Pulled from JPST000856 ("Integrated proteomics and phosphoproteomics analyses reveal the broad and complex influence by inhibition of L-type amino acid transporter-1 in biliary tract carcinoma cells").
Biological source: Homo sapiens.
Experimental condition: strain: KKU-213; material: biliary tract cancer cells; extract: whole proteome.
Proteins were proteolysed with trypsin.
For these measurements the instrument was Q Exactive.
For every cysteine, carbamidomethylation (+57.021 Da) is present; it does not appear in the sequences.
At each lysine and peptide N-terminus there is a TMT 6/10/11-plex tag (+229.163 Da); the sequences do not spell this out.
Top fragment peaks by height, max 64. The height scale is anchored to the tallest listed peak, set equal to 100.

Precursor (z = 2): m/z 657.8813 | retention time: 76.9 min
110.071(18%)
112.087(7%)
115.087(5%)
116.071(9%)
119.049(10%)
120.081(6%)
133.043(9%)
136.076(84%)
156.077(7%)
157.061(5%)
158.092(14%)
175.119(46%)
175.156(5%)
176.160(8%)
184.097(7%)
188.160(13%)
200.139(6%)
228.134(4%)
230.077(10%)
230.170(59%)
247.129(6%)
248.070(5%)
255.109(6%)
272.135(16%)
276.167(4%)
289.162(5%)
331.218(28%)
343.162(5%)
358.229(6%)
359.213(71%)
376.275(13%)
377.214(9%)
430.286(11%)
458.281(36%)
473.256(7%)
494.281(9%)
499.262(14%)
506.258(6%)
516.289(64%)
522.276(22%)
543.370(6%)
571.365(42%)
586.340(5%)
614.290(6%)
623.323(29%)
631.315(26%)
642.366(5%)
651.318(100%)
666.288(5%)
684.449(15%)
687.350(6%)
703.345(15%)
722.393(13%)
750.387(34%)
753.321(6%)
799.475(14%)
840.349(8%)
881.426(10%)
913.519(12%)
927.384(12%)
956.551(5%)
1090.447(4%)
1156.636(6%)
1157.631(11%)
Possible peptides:
  EVLIN[Deamidated]NINR - near certain
Modified residues: deamidation on N5; Chemical formula: C54[13C]4H100N15[15N]O18; Calculated mass: 1313.7506 Da; Precursor error: -1.9 ppm; Cleavages seen: 8 of 8; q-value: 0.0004
Fragment matches: b1 = 359.213 | y4 = 516.289 | intact tag = 230.170 | y1 = 175.119 | b3 = 571.365 | b2 = 458.281 | a1 = 331.218 | y5 = 631.315 | y2-NH3 = 272.135 | b4 = 684.449 | y1-NH3 = 158.092 | y4-NH3 = 499.262 | b5 = 799.475 | b6 = 913.519 | a2 = 430.286 | internal N[Deamidated]N = 230.077 | R-NH3 immonium = 112.087 | internal NI-CO = 200.139 | a3 = 543.370 | y5-NH3 = 614.290 | internal IN[Deamidated]N = 343.162 | y2 = 289.162 | y8 = 956.551 | internal NI = 228.134